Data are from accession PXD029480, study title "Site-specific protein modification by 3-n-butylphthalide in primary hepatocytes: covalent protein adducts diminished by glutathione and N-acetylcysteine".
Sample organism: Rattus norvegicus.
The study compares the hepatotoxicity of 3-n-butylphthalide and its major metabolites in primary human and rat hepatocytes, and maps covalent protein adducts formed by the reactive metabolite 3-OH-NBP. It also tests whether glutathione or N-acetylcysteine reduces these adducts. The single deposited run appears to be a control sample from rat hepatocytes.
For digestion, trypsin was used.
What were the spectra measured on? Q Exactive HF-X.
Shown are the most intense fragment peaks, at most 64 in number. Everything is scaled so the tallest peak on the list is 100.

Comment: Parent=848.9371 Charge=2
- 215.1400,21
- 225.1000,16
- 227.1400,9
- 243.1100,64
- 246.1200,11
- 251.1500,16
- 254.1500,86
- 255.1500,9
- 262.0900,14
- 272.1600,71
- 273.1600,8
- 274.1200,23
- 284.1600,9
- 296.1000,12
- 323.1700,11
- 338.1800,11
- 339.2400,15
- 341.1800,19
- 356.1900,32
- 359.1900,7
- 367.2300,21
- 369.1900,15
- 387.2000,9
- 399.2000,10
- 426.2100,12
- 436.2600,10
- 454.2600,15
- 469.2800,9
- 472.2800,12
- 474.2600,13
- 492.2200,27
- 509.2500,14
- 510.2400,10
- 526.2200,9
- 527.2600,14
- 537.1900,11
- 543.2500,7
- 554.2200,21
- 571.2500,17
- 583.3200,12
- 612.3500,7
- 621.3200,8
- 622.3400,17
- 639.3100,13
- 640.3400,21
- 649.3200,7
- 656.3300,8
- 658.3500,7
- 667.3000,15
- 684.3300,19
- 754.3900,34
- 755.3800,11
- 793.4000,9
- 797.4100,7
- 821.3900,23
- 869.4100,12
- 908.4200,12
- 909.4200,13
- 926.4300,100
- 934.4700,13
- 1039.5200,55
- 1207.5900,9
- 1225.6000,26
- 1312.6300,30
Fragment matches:
243.1100: y(2) +HS
356.1900: y(3) +L
469.2800: y(4) +I
583.3200: y(5) +N
754.3900: y(7) +GN
869.4100: y(8) +D
926.4300: y(9) +G
1039.5200: y(10) +I
1225.6000: y(11) +W
1312.6300: y(12) +S
272.1600: b(3) +GLT
472.2800: b(5) +LS
658.3500: b(6) +W
225.1000: y(2)-H2O
338.1800: y(3)-H2O
426.2100: y(8)-H2O++
908.4200: y(9)-H2O
909.4200: y(9)-NH3
1207.5900: y(11)-H2O
755.3800: y(14)-NH3++
254.1500: b(3)-H2O
367.2300: b(4)-H2O
454.2600: b(5)-H2O
640.3400: b(6)-H2O
215.1400: int LT
251.1500: int LH
274.1200: int SW
369.1900: int LSW-H2O
387.2000: int LSW
399.2000: int GNNI
Interpretation: GLTLSWIGDGNNILHS
Est. probability: 0.99
Formula: C75H117N21O24 | Calculated monoisotopic mass: 1695.8580 Da | Error: +1.0 ppm | Explained intensity: 65% | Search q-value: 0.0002 | Species: Rattus norvegicus | Cleavage: one end was not made by the enzyme | Order not shown by the fragments: G1-T3, G10-N11, H15-S16